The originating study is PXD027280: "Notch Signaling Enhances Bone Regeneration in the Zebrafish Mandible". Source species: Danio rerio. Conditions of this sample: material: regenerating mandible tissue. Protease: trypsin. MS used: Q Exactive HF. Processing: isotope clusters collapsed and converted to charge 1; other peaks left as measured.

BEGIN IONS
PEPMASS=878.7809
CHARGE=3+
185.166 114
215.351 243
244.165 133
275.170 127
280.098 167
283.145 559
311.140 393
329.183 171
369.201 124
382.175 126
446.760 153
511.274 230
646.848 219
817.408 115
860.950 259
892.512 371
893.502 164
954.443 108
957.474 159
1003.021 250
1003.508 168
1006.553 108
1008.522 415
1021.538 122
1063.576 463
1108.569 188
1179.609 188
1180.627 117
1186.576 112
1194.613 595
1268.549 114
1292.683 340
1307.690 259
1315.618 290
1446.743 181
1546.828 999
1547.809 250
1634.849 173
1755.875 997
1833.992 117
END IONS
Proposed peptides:
  YFATFGNLSSPAAIMGNPK(cam)VAAHGR [favoured, 70%]
Fragment annotation: 283.145 -> a2 | 311.140 -> b2 | 369.201 -> y3 | 382.175 -> b3 | 446.760 -> y8++ | 511.274 -> y5 | 860.950 -> y17++ | 892.512 -> y8 | 1003.021 -> y20++ | 1006.553 -> y9 | 1063.576 -> y10 | 1194.613 -> y11 | 1307.690 -> y12 | 1546.828 -> y15 | 1833.992 -> y18